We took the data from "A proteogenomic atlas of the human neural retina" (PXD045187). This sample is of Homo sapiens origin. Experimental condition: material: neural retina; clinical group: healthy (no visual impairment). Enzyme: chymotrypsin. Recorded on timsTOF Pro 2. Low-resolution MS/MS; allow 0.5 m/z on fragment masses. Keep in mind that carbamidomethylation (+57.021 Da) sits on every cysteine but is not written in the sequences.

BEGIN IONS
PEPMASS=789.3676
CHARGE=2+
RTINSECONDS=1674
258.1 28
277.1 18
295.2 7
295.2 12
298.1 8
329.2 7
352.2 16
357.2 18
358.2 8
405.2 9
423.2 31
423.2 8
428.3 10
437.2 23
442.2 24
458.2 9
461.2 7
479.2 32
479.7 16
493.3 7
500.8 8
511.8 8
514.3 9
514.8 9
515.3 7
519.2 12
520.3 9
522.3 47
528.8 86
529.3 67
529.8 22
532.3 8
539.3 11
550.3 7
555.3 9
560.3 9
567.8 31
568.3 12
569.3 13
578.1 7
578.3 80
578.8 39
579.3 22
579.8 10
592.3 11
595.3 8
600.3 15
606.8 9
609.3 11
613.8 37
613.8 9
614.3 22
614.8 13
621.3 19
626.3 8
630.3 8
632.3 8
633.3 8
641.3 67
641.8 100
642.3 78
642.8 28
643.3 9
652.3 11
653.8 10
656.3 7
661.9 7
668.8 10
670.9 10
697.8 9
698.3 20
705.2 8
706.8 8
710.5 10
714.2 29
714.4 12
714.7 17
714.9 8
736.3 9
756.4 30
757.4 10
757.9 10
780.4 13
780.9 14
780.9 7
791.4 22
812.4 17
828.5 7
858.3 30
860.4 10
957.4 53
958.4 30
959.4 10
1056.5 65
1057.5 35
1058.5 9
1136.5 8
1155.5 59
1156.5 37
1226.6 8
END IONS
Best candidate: HCGVTTSDVVVAGEF (firm)
Mods: only the fixed ones
Elemental formula: C67H104N18O24S
Calculated mass: 1576.7192 Da
Bonds covered: 10 of 14
Precursor neutral mass: 1576.721 Da
Explained peaks: [(277.1, "y2-H2O"), (295.2, "y2"), (298.1, "b2"), (352.2, "y3"), (405.2, "y4-H2O"), (423.2, "y4"), (479.2, "b9++"), (522.3, "y5"), (528.8, "b10++"), (555.3, "b5"), (578.3, "b11++"), (613.8, "b12++"), (621.3, "y6"), (642.3, "b13++"), (656.3, "b6"), (706.8, "b14++"), (780.4, "parent-H2O++"), (858.3, "b8"), (957.4, "b9"), (958.4, "b9 isotope"), (1056.5, "b10"), (1057.5, "b10 isotope"), (1155.5, "b11"), (1156.5, "b11 isotope"), (1226.6, "b12")]